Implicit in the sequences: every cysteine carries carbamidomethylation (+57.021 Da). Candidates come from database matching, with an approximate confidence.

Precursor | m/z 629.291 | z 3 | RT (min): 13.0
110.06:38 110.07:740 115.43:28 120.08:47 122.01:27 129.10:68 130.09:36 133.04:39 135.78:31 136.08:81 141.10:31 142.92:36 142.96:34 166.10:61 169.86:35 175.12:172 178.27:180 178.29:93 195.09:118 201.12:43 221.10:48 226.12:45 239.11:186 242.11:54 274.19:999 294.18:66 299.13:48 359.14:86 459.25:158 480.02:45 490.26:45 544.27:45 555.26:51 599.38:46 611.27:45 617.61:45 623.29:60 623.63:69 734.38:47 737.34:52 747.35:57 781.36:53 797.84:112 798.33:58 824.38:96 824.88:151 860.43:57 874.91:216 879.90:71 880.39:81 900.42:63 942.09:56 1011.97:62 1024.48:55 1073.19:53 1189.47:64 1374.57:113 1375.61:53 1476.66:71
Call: no confident match
Measured neutral mass: 1884.851 Da

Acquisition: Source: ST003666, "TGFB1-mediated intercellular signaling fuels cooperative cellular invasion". The biological material was derived from Homo sapiens. Sample conditions: material: conditioned medium; strain: leader subpopulation. Protease for the digest: trypsin. Spectra were recorded on Thermo Orbitrap Fusion Lumos Tribrid using HCD fragmentation.